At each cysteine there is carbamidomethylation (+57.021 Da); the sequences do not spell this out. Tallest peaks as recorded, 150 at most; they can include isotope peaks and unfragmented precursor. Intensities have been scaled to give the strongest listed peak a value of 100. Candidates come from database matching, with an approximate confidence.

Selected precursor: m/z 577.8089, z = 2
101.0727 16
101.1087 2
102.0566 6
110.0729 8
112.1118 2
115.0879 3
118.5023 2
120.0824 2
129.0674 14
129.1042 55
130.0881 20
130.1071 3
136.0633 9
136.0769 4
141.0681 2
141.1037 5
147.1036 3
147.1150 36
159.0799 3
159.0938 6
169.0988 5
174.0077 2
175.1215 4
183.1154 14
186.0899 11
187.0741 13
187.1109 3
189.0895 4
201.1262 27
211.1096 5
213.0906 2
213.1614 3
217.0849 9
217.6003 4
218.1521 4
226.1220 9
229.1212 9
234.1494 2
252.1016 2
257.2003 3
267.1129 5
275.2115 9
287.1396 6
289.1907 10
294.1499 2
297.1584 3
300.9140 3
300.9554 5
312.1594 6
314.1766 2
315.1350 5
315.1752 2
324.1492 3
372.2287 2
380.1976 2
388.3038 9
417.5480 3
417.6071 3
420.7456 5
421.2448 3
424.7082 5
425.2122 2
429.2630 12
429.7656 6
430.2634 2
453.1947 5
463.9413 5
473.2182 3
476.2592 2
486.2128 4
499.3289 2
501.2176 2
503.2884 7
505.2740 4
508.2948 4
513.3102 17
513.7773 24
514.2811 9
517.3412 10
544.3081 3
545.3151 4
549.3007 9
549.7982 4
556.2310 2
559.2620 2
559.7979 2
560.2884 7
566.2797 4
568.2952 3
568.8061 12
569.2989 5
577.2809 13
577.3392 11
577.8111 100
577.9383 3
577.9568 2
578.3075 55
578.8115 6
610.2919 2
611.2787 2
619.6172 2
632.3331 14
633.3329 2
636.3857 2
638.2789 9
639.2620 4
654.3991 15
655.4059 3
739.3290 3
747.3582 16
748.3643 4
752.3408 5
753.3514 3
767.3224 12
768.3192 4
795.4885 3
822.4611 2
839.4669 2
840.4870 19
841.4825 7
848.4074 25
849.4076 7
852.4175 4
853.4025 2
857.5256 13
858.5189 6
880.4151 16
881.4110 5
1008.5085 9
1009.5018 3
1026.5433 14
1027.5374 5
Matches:
* GAGEWHELKK (99%)
Calculated mass: 1153.5880 Da; Precursor error: +13.2 ppm; Bonds covered: 9 of 9; Protein: Class I SAM-dependent methyltransferase (RAK27_05880, A0AAW9K0X9)
Annotated peaks: 101.07 [a2]; 101.11 [immonium K]; 102.06 [immonium E]; 110.07 [immonium H]; 129.07 [b2]; 129.10 [y1-H2O]; 130.09 [y1-NH3]; 130.11 [y1-H2O M+1]; 147.12 [y1]; 159.09 [immonium W]; 186.09 [b3]; 257.20 [y2-H2O]; 275.21 [y2]; 287.14 [a4]; 315.14 [b4]; 380.20 [internal HEL]; 388.30 [y3]; 420.75 [y6^2+]; 421.24 [y6^2+ M+1]; 453.19 [internal EWH]; 473.22 [a5]; 476.26 [y7-H2O^2+]; 499.33 [y4-H2O]; 501.22 [b5]; 505.27 [y8-NH3^2+]; 508.29 [internal HELK]; 513.78 [y8^2+]; 514.28 [y8^2+ M+1]; 517.34 [y4]; 549.30 [y9^2+]; 549.80 [y9^2+ M+1]; 566.28 [internal WHEL]; 568.81 [parent-H2O^2+]; 569.30 [parent-NH3^2+]; 577.81 [parent^2+]; 578.31 [parent^2+ M+1]; 578.81 [parent^2+ M+2]; 636.39 [y5-H2O]; 638.28 [b6]; 654.40 [y5]; 655.41 [y5 M+1]; 739.33 [a7]; 767.32 [b7]; 768.32 [b7 M+1]; 822.46 [y6-H2O]; 840.49 [y6]; 852.42 [a8]; 880.42 [b8]; 881.41 [b8 M+1]; 1008.51 [b9]; 1026.54 [y8]

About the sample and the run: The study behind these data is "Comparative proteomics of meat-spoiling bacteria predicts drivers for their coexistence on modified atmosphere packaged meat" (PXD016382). Recorded for this sample: material: bacterial cells; medium: meat simulation medium; time: exponential growth phase. Protease: trypsin. Instrument: Q Exactive HF-X, HCD.